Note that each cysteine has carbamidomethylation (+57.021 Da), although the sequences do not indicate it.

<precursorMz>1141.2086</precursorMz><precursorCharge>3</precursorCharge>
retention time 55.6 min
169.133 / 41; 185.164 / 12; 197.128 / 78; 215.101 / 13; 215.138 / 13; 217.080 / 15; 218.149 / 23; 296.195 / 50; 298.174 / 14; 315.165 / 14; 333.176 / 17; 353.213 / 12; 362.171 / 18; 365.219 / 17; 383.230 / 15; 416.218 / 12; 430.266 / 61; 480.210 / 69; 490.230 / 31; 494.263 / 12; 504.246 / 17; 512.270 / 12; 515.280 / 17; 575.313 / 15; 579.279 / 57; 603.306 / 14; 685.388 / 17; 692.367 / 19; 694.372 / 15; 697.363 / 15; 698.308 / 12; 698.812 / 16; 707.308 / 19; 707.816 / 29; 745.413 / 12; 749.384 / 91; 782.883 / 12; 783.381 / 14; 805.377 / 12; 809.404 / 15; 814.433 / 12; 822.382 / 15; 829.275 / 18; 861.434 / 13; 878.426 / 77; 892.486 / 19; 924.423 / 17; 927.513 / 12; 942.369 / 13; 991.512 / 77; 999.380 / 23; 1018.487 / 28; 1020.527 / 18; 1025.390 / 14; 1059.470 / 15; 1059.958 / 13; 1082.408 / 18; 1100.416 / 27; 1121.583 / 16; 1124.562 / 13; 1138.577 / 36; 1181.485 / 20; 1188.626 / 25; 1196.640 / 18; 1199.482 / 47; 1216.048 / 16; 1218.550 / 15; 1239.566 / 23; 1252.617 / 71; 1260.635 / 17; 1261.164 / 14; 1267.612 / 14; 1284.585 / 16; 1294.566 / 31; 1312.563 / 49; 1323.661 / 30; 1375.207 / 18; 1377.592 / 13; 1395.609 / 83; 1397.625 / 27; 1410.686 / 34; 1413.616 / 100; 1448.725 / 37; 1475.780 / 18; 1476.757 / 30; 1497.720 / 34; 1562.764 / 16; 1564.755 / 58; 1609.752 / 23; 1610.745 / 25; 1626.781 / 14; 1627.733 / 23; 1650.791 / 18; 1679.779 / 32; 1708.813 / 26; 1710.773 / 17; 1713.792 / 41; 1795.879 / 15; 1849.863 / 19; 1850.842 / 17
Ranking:
  LTVGPPEDDCDITPVVSESSANFIEGLVM(ox)DAK [confident, 99%]
Modifications: oxidation on M29
Chemical formula: C146H233N35O55S2
Monoisotopic mass: 3420.5953 Da
Error: +2.5 ppm
Matched peaks: b2-H2O 197.128; b2 215.138; int. SE 217.080; y2 218.149; b3-H2O 296.195; int. TPV 298.174; y3-H2O 315.165; y3 333.176; b4-H2O 353.213; int. PVVS 383.230; y4 480.210; int. NFIE 504.246; int. PVVSE 512.270; y5-CH4SO 515.280; y5 579.279; y7-CH4SO 685.388; y6 692.367; b7 694.372; y7 749.384; y15-NH3 2+ 805.377; b8 809.404; y8-CH4SO 814.433; y8 878.426; b9 924.423; y9-CH4SO 927.513; y9 991.512; y10 1138.577; b11-H2O 1181.485; y11-CH4SO 1188.626; b11 1199.482; y11 1252.617; b12-H2O 1294.566; b12 1312.563; y12 1323.661; b13-H2O 1395.609; y13 1410.686; b13 1413.616; y14 1497.720; y15-CH4SO 1562.764; b15 1609.752; b15 isotope 1610.745; y15 1626.781; b16 1708.813; y16 1713.792

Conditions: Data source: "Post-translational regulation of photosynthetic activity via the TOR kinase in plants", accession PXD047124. Derived from Nicotiana benthamiana. Sample details: material: leaf; treatment: biotin labelling; time: 30 min; extract: streptavidin enrichment of biotinylated proteins. The digest was prepared with trypsin. The mass spectrometer used was Q Exactive, with HCD as the fragmentation method.